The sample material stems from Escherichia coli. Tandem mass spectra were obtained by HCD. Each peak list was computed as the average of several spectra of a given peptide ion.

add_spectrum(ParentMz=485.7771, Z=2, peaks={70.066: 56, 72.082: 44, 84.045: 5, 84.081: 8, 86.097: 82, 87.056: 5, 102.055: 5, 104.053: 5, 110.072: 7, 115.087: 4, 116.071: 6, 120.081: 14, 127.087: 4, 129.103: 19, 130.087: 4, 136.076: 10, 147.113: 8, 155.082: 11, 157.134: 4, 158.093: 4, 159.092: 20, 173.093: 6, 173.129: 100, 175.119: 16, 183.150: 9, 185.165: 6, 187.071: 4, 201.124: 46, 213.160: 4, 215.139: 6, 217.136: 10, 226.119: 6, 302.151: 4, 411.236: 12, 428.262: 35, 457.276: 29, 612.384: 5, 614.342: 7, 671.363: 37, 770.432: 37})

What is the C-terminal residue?
Arginine, i.e. R.

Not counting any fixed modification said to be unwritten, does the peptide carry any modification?
No, none to report.

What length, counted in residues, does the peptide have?
It contains 9 residues.

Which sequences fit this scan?
SIVGWPGVR
Reliability: high
Alternative assignments: none found

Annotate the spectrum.
a2 173.13
imm. L/I 86.10
imm. P 70.07
b2 201.12
imm. V 72.08
y7 770.43
y6 671.36
y4 428.26
imm. W 159.09
y1 175.12
y4-NH3 411.24
internal PG 155.08
y5 614.34
internal IV-CO 185.17
internal PG-CO 127.09
internal IV 213.16
y1-NH3 158.09

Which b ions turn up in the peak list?
b2.